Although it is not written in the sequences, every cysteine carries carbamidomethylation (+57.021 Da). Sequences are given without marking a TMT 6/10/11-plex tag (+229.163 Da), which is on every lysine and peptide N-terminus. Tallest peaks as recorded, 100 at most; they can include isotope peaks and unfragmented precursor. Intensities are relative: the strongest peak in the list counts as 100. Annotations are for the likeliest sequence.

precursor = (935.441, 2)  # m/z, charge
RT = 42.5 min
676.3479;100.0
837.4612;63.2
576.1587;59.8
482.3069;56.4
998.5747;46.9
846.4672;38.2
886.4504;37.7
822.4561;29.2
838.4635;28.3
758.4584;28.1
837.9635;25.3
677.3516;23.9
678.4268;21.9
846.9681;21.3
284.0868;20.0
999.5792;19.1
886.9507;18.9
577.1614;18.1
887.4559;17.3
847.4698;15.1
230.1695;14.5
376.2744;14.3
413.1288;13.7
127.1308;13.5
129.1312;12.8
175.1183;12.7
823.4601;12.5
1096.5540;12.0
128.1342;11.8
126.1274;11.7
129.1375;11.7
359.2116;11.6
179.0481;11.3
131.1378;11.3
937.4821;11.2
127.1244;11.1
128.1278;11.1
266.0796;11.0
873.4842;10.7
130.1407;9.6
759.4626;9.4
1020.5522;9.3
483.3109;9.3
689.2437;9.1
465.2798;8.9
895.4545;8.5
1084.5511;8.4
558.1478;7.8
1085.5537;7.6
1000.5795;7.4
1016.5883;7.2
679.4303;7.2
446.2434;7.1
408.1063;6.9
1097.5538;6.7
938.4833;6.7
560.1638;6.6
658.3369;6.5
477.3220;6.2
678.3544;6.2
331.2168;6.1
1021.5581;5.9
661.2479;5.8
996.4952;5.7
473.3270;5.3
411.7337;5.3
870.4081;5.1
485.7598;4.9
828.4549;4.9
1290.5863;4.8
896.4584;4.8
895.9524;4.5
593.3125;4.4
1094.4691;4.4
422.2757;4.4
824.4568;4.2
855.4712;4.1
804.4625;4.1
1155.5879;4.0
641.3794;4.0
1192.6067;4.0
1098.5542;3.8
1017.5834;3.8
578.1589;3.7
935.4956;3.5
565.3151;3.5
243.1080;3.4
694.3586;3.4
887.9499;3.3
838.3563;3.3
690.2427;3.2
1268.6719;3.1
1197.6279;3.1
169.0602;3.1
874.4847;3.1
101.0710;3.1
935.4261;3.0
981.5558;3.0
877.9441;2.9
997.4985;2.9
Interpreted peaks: 175.1183: y1, 482.3069: y4, 678.4268: y6, 1096.5540: y10, 359.2116: b1, 446.2434: b2, 593.3125: b3, 465.2798: y4-NH3, 804.4625: y8-H3PO4, 998.5747: y10-H3PO4, 676.3479: b4-H3PO4, 1094.4691: b8-H3PO4, 1290.5863: b10-H3PO4, 331.2168: a1, 565.3151: a3, 886.4504: parent-H3PO4^2+, 230.1695: intact tag, 126.1274: reporter, 127.1244: reporter, 127.1308: reporter, 128.1278: reporter, 128.1342: reporter, 129.1312: reporter, 129.1375: reporter, 130.1407: reporter, 131.1378: reporter, 483.3109: y4 M+1, 677.3516: b4-H3PO4 M+1, 678.3544: b4-H3PO4 M+2, 679.4303: y6 M+1, 886.9507: parent-H3PO4^2+ M+1, 887.4559: parent-H3PO4^2+ M+2, 887.9499: parent-H3PO4^2+ M+3, 999.5792: y10-H3PO4 M+1, 1000.5795: y10-H3PO4 M+2, 1097.5538: y10 M+1, 1098.5542: y10 M+2
Ranked matches:
* ESFT[+79.9663]PPGS[+79.9663]PVPPLR, probability 99%
Calculated monoisotopic mass: 1868.8678 Da | Backbone bonds with an ion: 7 of 13 | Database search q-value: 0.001 | From protein: Tumor protein D52 isoform X1 (tpd52, A0A8M2B6H9) | Residues whose order the peaks leave open: P5-S8, P9-V10, P11-L13

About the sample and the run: Source species: Danio rerio. Conditions of this sample: material: liver; extract: IMAC phosphopeptide enrichment; tmt mix: wild type and elovl6 knockout livers. Proteins were digested with trypsin. Fragmentation by HCD; spectra measured on Q Exactive Plus.